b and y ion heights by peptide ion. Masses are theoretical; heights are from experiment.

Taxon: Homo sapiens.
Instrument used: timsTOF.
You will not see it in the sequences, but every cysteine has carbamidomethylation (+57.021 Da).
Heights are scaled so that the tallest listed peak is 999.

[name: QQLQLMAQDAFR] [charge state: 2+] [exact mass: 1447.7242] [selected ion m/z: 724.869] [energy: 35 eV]
#MZ I label
498.267 999 b4
951.472 973 y8
838.388 886 y7
707.347 610 y6
636.310 532 y5
393.224 497 y3
1192.614 476 y10
742.392 454 b6
508.251 398 y4
370.208 380 b3
1056.514 363 b9
1320.673 342 y11
322.187 324 y2
611.351 324 b5
813.429 281 b7
1079.530 260 y9
257.124 251 b2
1127.551 130 b10

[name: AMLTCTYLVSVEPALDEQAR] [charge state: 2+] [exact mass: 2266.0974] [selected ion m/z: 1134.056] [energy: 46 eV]
#MZ I label
1053.511 999 b9
954.442 869 b8
1028.501 650 y9
618.284 625 y5
1140.543 593 b10
731.368 577 y6
577.247 544 b5
678.295 528 b6
1214.601 528 y11
1313.670 528 y12
841.358 439 b7
899.458 366 y8
1127.569 292 y10
1426.754 252 y13
1368.654 219 b12

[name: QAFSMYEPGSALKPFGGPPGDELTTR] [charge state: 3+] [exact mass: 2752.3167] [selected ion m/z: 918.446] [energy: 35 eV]
#MZ I label
948.994 999 y19++
493.251 948 y9++
900.468 744 y18++
1095.047 719 y21++
1013.516 681 y20++
1277.618 675 y24++
1282.577 592 b12
1239.586 573 b24++
565.244 496 b5
954.403 484 b8
857.350 452 b7
490.298 414 y4
1204.084 382 y23++
736.381 363 y14++
1160.568 337 y22++
985.495 318 y9
619.341 293 y5
888.442 267 y8
1099.538 267 y11
728.307 248 b6
347.171 178 b3
1343.659 146 y13

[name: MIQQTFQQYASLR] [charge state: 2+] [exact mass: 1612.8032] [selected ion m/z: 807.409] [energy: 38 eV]
#MZ I label
609.336 999 y5
749.365 617 b6
501.249 604 b4
245.132 592 b2
373.190 487 b3
1369.686 426 y11
1005.482 401 b8
1113.569 401 y9
1241.627 395 y10
446.272 333 y4
1012.521 321 y8
865.453 302 y7
737.394 290 y6
602.297 284 b5
375.235 265 y3
877.424 253 b7
1168.546 247 b9

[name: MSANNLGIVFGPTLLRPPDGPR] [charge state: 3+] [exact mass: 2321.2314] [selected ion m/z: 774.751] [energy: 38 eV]
#MZ I label
846.483 999 y16++
761.430 462 y14++
711.896 314 y13++
609.851 304 y11++
631.287 286 b6
1017.068 258 y19++
272.172 230 y2
997.530 224 b19++
960.047 203 y18++
290.117 184 b3
638.326 155 y6
1052.587 148 y20++
903.025 145 y17++
817.972 132 y15++
404.160 127 b4
801.392 120 b8
1528.819 113 b15
638.362 109 y12++
329.193 102 y3
891.490 101 b17++
1096.103 101 y21++
518.203 99 b5
688.308 97 b7
1047.529 95 b10

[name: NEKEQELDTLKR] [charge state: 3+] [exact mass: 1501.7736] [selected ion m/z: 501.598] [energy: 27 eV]
#MZ I label
632.373 999 y5
501.230 907 b4
373.232 858 y6++
630.351 748 y10++
517.346 736 y4
316.690 693 y5++
694.873 693 y11++
745.457 619 y6
1002.558 600 y8
259.176 595 y4++
437.753 588 y7++
501.783 545 y8++
303.214 527 y2
416.298 521 y3
874.499 423 y7
566.304 411 y9++
629.289 343 b5
758.332 288 b6
244.093 227 b2

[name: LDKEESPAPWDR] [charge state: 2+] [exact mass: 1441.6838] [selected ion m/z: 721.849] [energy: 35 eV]
#MZ I label
741.368 999 y6
828.400 762 y7
357.213 656 b3
957.442 651 y8
644.315 515 y5
1086.485 500 y9
870.420 474 b8
615.298 439 b5
573.278 424 y4
476.225 409 y3
1214.580 379 y10
702.330 252 b6
486.256 237 b4
1268.579 222 b11
799.383 146 b7

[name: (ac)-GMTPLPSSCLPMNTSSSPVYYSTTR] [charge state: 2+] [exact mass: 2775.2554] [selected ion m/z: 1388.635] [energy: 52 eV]
#MZ I label
1314.589 999 b12
790.373 813 y6
1616.712 652 b15
1348.638 559 y12
1160.558 296 y10